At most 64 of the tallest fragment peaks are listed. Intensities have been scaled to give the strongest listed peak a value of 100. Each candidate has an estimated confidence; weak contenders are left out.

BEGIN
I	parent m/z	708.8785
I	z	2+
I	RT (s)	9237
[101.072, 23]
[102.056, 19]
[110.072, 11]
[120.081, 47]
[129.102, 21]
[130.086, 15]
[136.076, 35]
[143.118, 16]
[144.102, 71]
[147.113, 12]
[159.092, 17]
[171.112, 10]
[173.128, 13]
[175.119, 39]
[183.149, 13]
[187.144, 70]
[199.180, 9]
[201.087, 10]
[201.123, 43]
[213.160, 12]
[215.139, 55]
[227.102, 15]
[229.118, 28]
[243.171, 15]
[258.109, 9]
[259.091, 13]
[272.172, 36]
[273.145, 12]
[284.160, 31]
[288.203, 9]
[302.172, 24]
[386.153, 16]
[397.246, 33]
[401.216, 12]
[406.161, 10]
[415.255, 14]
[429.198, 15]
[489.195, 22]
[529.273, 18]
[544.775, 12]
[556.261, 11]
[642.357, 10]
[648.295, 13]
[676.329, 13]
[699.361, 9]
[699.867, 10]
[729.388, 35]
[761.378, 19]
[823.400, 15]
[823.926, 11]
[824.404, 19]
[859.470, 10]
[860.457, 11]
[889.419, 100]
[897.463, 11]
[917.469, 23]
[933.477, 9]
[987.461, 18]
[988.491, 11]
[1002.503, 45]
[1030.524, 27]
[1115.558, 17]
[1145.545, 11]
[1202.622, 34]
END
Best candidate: TLSLIC[Carbamidomethyl]SIQEPR, probability 99%
Modified residues: carbamidomethylation on C6
Chemical formula: C60H105N17O20S
Matched intensity: 48%
Cleavages seen: 10 of 11
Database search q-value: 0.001
Measured neutral mass: 1415.742 Da
Stretches of unproven order: T1-L2
Fragment ions: y1 = 175.119, y2 = 272.172, y3 = 401.216, y4 = 529.273, y5 = 642.357, y6 = 729.388, y7 = 889.419, y8 = 1002.503, y10 = 1202.622, b2 = 215.139, b3 = 302.172, b4 = 415.255, b3-H2O = 284.160, b4-H2O = 397.246, a2 = 187.144, internal-LS-CO = 173.128, internal-LS = 201.123, internal-EP = 227.102, internal-QE = 258.109, immonium Q = 101.072, immonium E = 102.056

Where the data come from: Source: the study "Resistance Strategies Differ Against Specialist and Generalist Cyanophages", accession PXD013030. Recorded for this sample: organism: Synechococcus; treatment: cyanophage infection. Digested with trypsin. Tandem mass spectra were obtained on Q Exactive by means of HCD fragmentation.